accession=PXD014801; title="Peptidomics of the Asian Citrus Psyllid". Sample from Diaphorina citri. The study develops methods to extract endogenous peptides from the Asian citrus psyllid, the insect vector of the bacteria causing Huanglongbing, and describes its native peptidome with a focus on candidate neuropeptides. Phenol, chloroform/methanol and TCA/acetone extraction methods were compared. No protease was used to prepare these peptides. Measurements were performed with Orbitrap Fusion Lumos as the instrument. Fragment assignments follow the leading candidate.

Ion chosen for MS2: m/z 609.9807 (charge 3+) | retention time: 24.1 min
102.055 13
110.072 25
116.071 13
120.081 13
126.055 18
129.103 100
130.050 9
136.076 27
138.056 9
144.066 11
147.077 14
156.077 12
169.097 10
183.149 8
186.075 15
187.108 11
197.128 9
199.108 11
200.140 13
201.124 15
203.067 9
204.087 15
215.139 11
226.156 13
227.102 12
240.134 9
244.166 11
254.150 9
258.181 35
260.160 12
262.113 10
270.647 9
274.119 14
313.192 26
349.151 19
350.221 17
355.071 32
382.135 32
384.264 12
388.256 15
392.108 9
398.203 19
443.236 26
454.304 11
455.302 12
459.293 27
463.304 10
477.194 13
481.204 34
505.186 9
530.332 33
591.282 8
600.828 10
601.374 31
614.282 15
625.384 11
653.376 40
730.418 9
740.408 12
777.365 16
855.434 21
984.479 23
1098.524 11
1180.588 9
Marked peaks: y1 = 147.08, y2 = 260.16, y3 = 388.26, y4 = 459.29, y5 = 530.33, y6 = 601.37, y7 = 730.42, b4 = 443.24, b5^2+ = 270.65, b6 = 653.38, b7 = 740.41, b8 = 855.43, b9 = 984.48, b10 = 1098.52, b11^2+ = 614.28, y1-NH3 = 130.05, internal AAKI = 384.26, immonium E = 102.06
Assignment: ATRNPISDENEAAAKIQ - 99%
Molecular formula: C75H126N24O29
Monoisotopic mass: 1826.9123 Da
Precursor mass error: +4.4 ppm
Cleavages seen: 13 of 16
Protein: IQ domain-containing protein N (LOC103518168, A0A3Q0JFN5)
Taxon: Diaphorina citri
Observed mass: 1826.920 Da
Order taken from the database: A1-N4